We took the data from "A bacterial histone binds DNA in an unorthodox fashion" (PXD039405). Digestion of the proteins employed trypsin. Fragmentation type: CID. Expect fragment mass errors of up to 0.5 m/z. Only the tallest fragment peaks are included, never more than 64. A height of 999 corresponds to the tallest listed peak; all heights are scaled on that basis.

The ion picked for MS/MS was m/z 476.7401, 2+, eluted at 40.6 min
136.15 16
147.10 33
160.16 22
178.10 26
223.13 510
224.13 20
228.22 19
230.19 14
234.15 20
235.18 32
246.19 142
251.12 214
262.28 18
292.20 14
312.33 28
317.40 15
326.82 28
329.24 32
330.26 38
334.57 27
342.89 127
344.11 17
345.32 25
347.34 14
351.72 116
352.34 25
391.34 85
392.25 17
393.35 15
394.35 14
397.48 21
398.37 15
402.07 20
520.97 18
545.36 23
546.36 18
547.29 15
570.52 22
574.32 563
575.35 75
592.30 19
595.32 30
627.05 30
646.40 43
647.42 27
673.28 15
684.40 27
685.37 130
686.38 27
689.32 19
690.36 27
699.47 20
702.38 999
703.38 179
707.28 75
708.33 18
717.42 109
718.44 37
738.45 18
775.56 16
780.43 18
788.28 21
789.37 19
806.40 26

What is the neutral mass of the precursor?
951.466 Da, obtained as 2 × (m/z − 1.00728).

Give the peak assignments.
147.10 = y1, 246.19 = y2, 574.32 = y5, 702.38 = y6, 351.72 = y6++, 251.12 = b2, 707.28 = b6, 806.40 = b7, 684.40 = y6-H2O, 685.37 = y6-NH3, 342.89 = y6-H2O++, 690.36 = b6-NH3, 788.28 = b7-H2O, 223.13 = a2, 686.38 = y6-NH3 iso1, 703.38 = y6 iso1, 708.33 = b6 iso1

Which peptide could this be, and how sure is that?
- SYQVNDVK, 98%

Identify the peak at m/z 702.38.
m/z 702.38 represents y6, namely the last 6 residues (QVNDVK), charge 1+.

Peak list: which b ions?
b2, b6 and b7.

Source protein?
Ferrochelatase (hemH, Q6MHT3, Bdellovibrio bacteriovorus), residues 16 to 23.